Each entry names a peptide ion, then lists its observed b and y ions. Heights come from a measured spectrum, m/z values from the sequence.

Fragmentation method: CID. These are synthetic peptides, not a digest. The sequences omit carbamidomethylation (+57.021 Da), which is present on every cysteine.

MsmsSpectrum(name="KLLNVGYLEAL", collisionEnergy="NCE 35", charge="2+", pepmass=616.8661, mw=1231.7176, peaks={551.3188: (999, "b10^2"), 1030.5931: (506, "b9"), 608.3290: (389, "y5"), 1101.6302: (367, "b10"), 788.4665: (321, "b7"), 568.3817: (313, "b5"), 901.5505: (260, "b8"), 515.8002: (202, "b9^2"), 665.3505: (171, "y6"), 764.4189: (152, "y7"), 878.4618: (134, "y8"), 445.2657: (131, "y4"), 203.1390: (110, "y2"), 469.3133: (89, "b4"), 355.2704: (75, "b3"), 332.1816: (56, "y3"), 991.5459: (30, "y9"), 625.4032: (22, "b6"), 451.2789: (19, "b8^2"), 242.1863: (18, "b2"), 313.2052: (7, "b6^2"), 1104.6299: (4, "y10"), 394.7369: (2, "b7^2")})

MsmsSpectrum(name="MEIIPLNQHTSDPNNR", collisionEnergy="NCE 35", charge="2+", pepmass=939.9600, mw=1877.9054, peaks={1392.6615: (999, "y12"), 500.2576: (815, "y4"), 1379.6624: (740, "b12"), 696.8344: (723, "y12^2"), 753.3764: (180, "y13^2"), 374.1744: (150, "b3"), 803.3642: (117, "y7"), 1182.5247: (109, "y10"), 809.9185: (109, "y14^2"), 1177.6034: (75, "b10"), 1076.5558: (73, "b9"), 1068.4817: (73, "y9"), 702.3165: (59, "y6"), 615.2845: (48, "y5"), 591.7659: (40, "y10^2"), 1264.6354: (38, "b11"), 487.2585: (37, "b4"), 874.4398: (37, "y15^2"), 1505.7455: (33, "y13"), 1295.6086: (24, "y11"), 584.3112: (19, "b5"), 648.3080: (14, "y11^2"), 690.3348: (14, "b12^2"), 470.7152: (13, "y8^2"), 1704.8010: (13, "b15"), 811.4382: (13, "b7"), 795.8827: (12, "b14^2"), 1590.7581: (9, "b14"), 1618.8296: (4, "y14"), 289.1619: (4, "y2"), 403.2048: (4, "y3"), 1476.7151: (3, "b13"), 261.0904: (2, "b2")})

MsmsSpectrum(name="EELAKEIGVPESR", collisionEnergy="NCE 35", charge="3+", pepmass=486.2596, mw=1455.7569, peaks={244.6268: (999, "y4^2"), 262.1510: (515, "y2"), 391.1936: (89, "y3"), 644.3362: (80, "y6"), 969.5251: (71, "b9"), 599.8431: (60, "y11^2"), 543.3011: (55, "y10^2"), 488.2463: (50, "y4"), 507.7826: (37, "y9^2"), 175.1190: (36, "y1"), 294.1610: (30, "y5^2"), 598.3139: (27, "b11^2"), 259.0925: (21, "b2"), 870.4567: (21, "b8"), 443.2137: (20, "b4"), 322.6718: (16, "y6^2"), 587.3148: (14, "y5"), 435.7320: (13, "b8^2"), 571.3086: (11, "b5"), 407.2213: (10, "b7^2"), 372.1765: (9, "b3"), 700.3512: (9, "b6"), 379.2138: (9, "y7^2"), 664.3644: (6, "y12^2"), 813.4352: (5, "b7"), 757.4203: (3, "y7"), 286.1579: (2, "b5^2"), 641.8299: (1, "b12^2"), 196.1004: (1, "y3^2")})

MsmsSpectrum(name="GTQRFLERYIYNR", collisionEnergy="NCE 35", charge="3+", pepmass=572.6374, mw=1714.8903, peaks={563.8038: (999, "y8^2"), 771.3966: (373, "b12^2"), 442.7405: (339, "y6^2"), 494.7698: (235, "b8^2"), 728.3726: (194, "y5"), 637.3380: (181, "y9^2"), 452.2252: (178, "y3"), 714.3751: (142, "b11^2"), 832.4312: (138, "b7"), 443.2361: (123, "b4"), 884.4737: (122, "y6"), 632.8435: (121, "b10^2"), 565.3093: (120, "y4"), 416.7192: (117, "b7^2"), 175.1190: (112, "y1"), 703.3886: (100, "b6"), 507.2618: (68, "y7^2"), 715.3886: (59, "y10^2"), 352.1979: (41, "b6^2"), 289.1619: (39, "y2"), 779.4178: (38, "y11^2"), 590.3045: (32, "b5"), 988.5323: (26, "b8"), 576.3015: (23, "b9^2"), 283.1583: (21, "y4^2"), 287.1350: (20, "b3"), 222.1217: (10, "b4^2"), 1013.5163: (2, "y7"), 1273.6688: (1, "y9"), 1126.6003: (1, "y8"), 159.0764: (1, "b2")})

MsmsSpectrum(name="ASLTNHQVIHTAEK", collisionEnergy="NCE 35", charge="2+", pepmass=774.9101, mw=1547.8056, peaks={701.8573: (999, "b13^2"), 964.5211: (595, "b9"), 739.3915: (579, "y13^2"), 585.2991: (562, "y5"), 752.3686: (550, "b7"), 698.3832: (395, "y6"), 851.4370: (371, "b8"), 448.2402: (361, "y4"), 1101.5800: (325, "b10"), 925.5101: (296, "y8"), 695.8755: (218, "y12^2"), 639.3335: (210, "y11^2"), 1062.5691: (202, "y9"), 624.3100: (196, "b6"), 797.4516: (163, "y7"), 347.1925: (151, "y3"), 1273.6648: (150, "b12"), 531.7881: (148, "y9^2"), 1402.7074: (139, "b13"), 1176.6119: (132, "y10"), 551.2936: (113, "b10^2"), 637.3360: (98, "b12^2"), 601.8174: (94, "b11^2"), 1202.6277: (88, "b11"), 487.2511: (83, "b5"), 482.7642: (74, "b9^2"), 276.1554: (68, "y2"), 373.2082: (68, "b4"), 426.2221: (63, "b8^2"), 1277.6597: (56, "y11"), 399.2294: (42, "y7^2"), 463.2587: (41, "y8^2"), 272.1605: (24, "b3")})

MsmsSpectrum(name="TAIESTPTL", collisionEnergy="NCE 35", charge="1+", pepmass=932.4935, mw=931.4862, peaks={603.2985: (999, "b6"), 330.2024: (236, "y3"), 415.2187: (193, "b4"), 760.4087: (160, "y7"), 431.2500: (144, "y4"), 801.3989: (122, "b8"), 647.3246: (104, "y6"), 518.2820: (75, "y5"), 502.2508: (29, "b5"), 286.1761: (19, "b3"), 700.3512: (18, "b7"), 831.4458: (2, "y8")})

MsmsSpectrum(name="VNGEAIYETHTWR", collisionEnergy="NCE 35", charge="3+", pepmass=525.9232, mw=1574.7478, peaks={681.8255: (999, "y11^2"), 588.7935: (313, "y9^2"), 738.8469: (312, "y12^2"), 496.7329: (178, "y7^2"), 553.2749: (151, "y8^2"), 653.3148: (113, "y10^2"), 214.1186: (78, "b2"), 350.6799: (45, "y5^2"), 462.2459: (35, "y3"), 415.2012: (31, "y6^2"), 599.3049: (17, "y4"), 400.1827: (17, "b4"), 271.1401: (12, "b3"), 175.1190: (11, "y1"), 300.1561: (9, "y4^2"), 700.3525: (9, "y5"), 992.4584: (9, "y7"), 361.1983: (9, "y2"), 471.2198: (8, "b5"), 584.3038: (8, "b6"), 701.3253: (7, "b12^2"), 829.3951: (7, "y6"), 876.4098: (5, "b8"), 557.7618: (4, "b10^2"), 747.3672: (3, "b7"), 181.1028: (2, "y2^2"), 1105.5425: (1, "y8"), 977.4575: (1, "b9")})

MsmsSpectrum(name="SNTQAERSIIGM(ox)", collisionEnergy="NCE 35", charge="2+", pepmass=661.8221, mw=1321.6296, peaks={1100.5695: (999, "b10"), 987.4854: (470, "b9"), 223.0747: (368, "y2"), 336.1588: (246, "y3"), 1157.5909: (143, "b11"), 892.4557: (121, "y8"), 561.2846: (117, "y10^2"), 821.4186: (88, "y7"), 787.3693: (82, "b7"), 692.3760: (82, "y6"), 579.2991: (79, "b11^2"), 536.2748: (63, "y5"), 631.2682: (59, "b6"), 550.7884: (58, "b10^2"), 449.2428: (41, "y4"), 502.2256: (34, "b5"), 874.4013: (33, "b8"), 1020.5143: (24, "y9"), 618.3061: (23, "y11^2"), 494.2463: (21, "b9^2"), 1121.5619: (15, "y10"), 394.1883: (15, "b7^2"), 431.1885: (15, "b4"), 303.1299: (13, "b3"), 202.0822: (10, "b2"), 446.7315: (7, "y8^2"), 411.2129: (2, "y7^2")})

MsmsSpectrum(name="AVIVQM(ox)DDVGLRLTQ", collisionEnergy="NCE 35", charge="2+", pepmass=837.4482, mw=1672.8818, peaks={687.4148: (999, "y6"), 517.3093: (918, "y4"), 1157.5870: (625, "b11"), 764.4136: (597, "b14^2"), 987.4816: (558, "b9"), 695.8534: (408, "y12^2"), 1313.6882: (401, "b12"), 1426.7722: (369, "b13"), 752.3954: (355, "y13^2"), 1163.5725: (313, "y10"), 1291.6311: (310, "y11"), 1016.5371: (231, "y9"), 786.4832: (212, "y7"), 657.3477: (203, "b12^2"), 1527.8199: (198, "b14"), 646.3192: (191, "y11^2"), 713.8898: (189, "b13^2"), 888.4131: (173, "b8"), 630.3933: (158, "y5"), 1044.5031: (148, "b10"), 1390.6995: (140, "y12"), 658.3593: (133, "b6"), 901.5101: (127, "y8"), 773.3862: (104, "b7"), 361.2082: (93, "y3"), 284.1969: (90, "b3"), 383.2653: (83, "b4"), 248.1241: (56, "y2"), 511.3239: (41, "b5"), 1503.7836: (16, "y13"), 801.9296: (9, "y14^2"), 582.2899: (5, "y10^2"), 451.2587: (1, "y8^2")})

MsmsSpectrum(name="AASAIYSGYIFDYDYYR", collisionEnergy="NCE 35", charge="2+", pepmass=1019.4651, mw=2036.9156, peaks={1041.4313: (999, "y7"), 1154.5153: (531, "y8"), 1461.6321: (516, "y11"), 894.3629: (468, "y6"), 1374.6001: (456, "y10"), 997.4989: (439, "b10"), 1624.6954: (426, "y12"), 1317.5786: (271, "y9"), 884.4149: (250, "b9"), 779.3359: (232, "y5"), 616.2725: (192, "y4"), 1144.5674: (165, "b11"), 1259.5942: (132, "b12"), 501.2456: (121, "y3"), 1422.6576: (105, "b13"), 577.2980: (84, "b6"), 664.3301: (72, "b7"), 414.2347: (69, "b5"), 1537.6846: (67, "b14"), 721.3515: (60, "b8"), 812.8514: (56, "y12^2"), 1737.7795: (52, "y13"), 948.4280: (51, "y15^2"), 338.1823: (47, "y2"), 869.3934: (39, "y13^2"), 1700.7479: (38, "b15"), 1863.8112: (35, "b16"), 904.9119: (33, "y14^2"), 983.9465: (15, "y16^2"), 301.1506: (11, "b4"), 731.3197: (8, "y11^2"), 687.8037: (5, "y10^2"), 1808.8167: (1, "y14")})

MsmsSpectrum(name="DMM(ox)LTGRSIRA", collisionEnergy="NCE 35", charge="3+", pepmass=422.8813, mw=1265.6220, peaks={510.7846: (999, "y9^2"), 511.2439: (694, "b9^2"), 437.2669: (511, "y8^2"), 380.7249: (267, "y7^2"), 411.1859: (232, "b7^2"), 330.2010: (156, "y6^2"), 394.1101: (98, "b3"), 247.0747: (97, "b2"), 576.3048: (28, "y10^2"), 446.2722: (26, "y4"), 359.2401: (24, "y3"), 507.1942: (18, "b4"), 608.2418: (17, "b5"), 602.3733: (14, "y5"), 659.3947: (10, "y6"), 246.1561: (8, "y2"), 454.7019: (8, "b8^2"), 180.1237: (1, "y3^2"), 760.4424: (1, "y7"), 821.3644: (1, "b7"), 908.3964: (1, "b8")})

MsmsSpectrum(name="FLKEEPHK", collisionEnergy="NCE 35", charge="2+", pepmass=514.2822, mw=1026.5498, peaks={767.4046: (999, "y6"), 384.2060: (935, "y6^2"), 647.3399: (672, "b5"), 639.3097: (614, "y5"), 381.2245: (567, "y3"), 881.4516: (417, "b7"), 440.7480: (325, "y7^2"), 441.2294: (303, "b7^2"), 261.1598: (175, "b2"), 284.1717: (61, "y2"), 389.2547: (49, "b3"), 518.2973: (42, "b4"), 880.4887: (40, "y7"), 744.3926: (22, "b6"), 320.1585: (15, "y5^2"), 147.1128: (11, "y1"), 324.1736: (1, "b5^2")})

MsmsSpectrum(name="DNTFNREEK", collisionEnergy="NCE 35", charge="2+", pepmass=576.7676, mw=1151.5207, peaks={519.2542: (999, "y8^2"), 877.3799: (404, "b7"), 1006.4225: (217, "b8"), 276.1554: (157, "y2"), 462.2327: (152, "y7^2"), 822.4105: (120, "y6"), 561.2991: (94, "y4"), 675.3420: (92, "y5"), 923.4581: (51, "y7"), 405.1980: (47, "y3"), 748.3373: (42, "b6"), 230.0771: (40, "b2"), 503.7149: (40, "b8^2"), 331.1248: (23, "b3"), 439.1936: (12, "b7^2"), 411.7089: (10, "y6^2"), 592.2361: (9, "b5"), 338.1747: (5, "y5^2"), 281.1532: (2, "y4^2"), 1037.5011: (2, "y8")})

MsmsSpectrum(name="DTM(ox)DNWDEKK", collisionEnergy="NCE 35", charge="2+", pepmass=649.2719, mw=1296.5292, peaks={591.7584: (999, "y9^2"), 819.3995: (461, "y6"), 541.2346: (347, "y8^2"), 934.4265: (257, "y7"), 275.2078: (135, "y2"), 479.1442: (133, "b4"), 519.2773: (120, "y4"), 404.2504: (119, "y3"), 705.3566: (119, "y5"), 1023.3360: (90, "b8"), 779.2665: (83, "b6"), 894.2934: (72, "b7"), 1081.4619: (60, "y8"), 593.1872: (50, "b5"), 364.1173: (48, "b3"), 410.2034: (29, "y6^2"), 217.0819: (26, "b2"), 1151.4310: (24, "b9"), 576.2191: (23, "b9^2"), 467.7169: (14, "y7^2"), 353.1819: (2, "y5^2"), 1182.5095: (1, "y9")})